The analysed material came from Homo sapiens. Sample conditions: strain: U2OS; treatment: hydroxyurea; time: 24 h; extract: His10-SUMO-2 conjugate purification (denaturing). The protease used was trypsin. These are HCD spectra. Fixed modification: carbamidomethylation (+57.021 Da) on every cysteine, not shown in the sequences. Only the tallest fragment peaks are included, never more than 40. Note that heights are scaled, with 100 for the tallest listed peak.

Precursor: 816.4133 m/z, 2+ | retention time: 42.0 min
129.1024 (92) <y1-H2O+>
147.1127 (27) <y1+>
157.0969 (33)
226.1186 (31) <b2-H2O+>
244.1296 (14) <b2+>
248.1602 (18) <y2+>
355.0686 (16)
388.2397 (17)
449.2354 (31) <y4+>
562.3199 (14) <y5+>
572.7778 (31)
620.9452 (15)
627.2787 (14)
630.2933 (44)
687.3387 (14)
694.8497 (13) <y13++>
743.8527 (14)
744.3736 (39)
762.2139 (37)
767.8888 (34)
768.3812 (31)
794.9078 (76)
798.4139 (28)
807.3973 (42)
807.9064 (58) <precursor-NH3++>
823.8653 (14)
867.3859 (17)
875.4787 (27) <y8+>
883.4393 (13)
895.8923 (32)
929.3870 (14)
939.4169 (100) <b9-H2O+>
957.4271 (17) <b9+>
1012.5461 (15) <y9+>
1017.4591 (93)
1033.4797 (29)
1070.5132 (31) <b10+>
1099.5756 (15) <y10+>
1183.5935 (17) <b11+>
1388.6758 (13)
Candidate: [+43.0058]-TVSTTSHEAILSNTK
ID confidence: firm
PTMs: carbamylation on the N-terminus | Chemical formula: C67H114N20O27 | Calculated mass: 1630.8162 Da | Error: -2.6 ppm | Explained intensity: 42% | Bond coverage: 9 of 14 | From protein: Nuclear factor of activated T-cells, cytoplasmic 1 (NFATC1, O95644) | Protein positions: 501-515 | Order taken from the database: T1-V2, S3-T5, E8-A9, S12-N13